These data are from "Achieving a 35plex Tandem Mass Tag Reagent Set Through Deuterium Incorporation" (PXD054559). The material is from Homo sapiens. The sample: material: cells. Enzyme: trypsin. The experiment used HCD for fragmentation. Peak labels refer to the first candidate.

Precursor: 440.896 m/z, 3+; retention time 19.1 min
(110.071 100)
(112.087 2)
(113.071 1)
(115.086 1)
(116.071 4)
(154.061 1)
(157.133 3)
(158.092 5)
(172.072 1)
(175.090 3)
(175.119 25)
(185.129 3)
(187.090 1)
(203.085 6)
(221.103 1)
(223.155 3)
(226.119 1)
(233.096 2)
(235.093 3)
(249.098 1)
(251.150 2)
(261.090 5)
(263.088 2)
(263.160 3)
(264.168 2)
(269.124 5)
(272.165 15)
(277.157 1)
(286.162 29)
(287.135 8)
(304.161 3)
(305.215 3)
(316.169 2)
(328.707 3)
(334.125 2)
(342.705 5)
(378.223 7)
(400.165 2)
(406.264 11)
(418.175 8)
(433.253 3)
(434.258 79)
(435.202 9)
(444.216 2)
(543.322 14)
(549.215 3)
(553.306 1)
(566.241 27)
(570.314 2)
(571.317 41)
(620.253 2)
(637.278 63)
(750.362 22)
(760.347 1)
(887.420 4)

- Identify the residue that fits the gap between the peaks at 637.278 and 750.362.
  The observed gap, 113.084, agrees with the residue mass of leucine or isoleucine (L/I), 113.084.

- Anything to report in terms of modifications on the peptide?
  Yes. What should be reported: a TMTpro tag on the N-terminus.

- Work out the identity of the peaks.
  * 110.07 = immonium H
* 112.09 = immonium R-17
* 157.13 = LA-28 internal
* 158.09 = y1-17
* 175.09 = AM-28 internal
* 175.12 = y1
* 185.13 = LA internal
* 203.09 = AM internal
* 223.16 = HL-28 internal
* 233.10 = ME-28 internal
* 235.09 = MM-28 internal
* 251.15 = HL internal
* 261.09 = ME internal
* 263.09 = MM internal
* 277.16 = b2-18(2+)
* 286.16 = b2(2+)
* 287.14 = y2-17
* 304.16 = y2
* 305.22 = intact tag
* 316.17 = LAM internal
* 334.13 = AMM internal
* 342.71 = b3(2+)
* 378.22 = b4(2+)
* 406.26 = a1
* 418.18 = y3-17
* 434.26 = b1
* 435.20 = y3
* 444.22 = y7(2+)
* 543.32 = a2
* 549.22 = y4-17
* 553.31 = b2-18
* 566.24 = y4
* 571.32 = b2
* 620.25 = y5-17
* 637.28 = y5
* 750.36 = y6
* 887.42 = y7

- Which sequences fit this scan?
  1) [TMTpro]-EHLAMMER, probability 99%

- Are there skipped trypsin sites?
  None.

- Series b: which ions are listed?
  b1, b2, b3 and b4.

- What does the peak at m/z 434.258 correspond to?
  Ion b1 is the peak at m/z 434.258: the first residue (E), charge 1+.

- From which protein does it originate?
  Dual specificity protein kinase CLK1 (CLK1, P49759), residues 386 to 393 (shared; other genes: 2).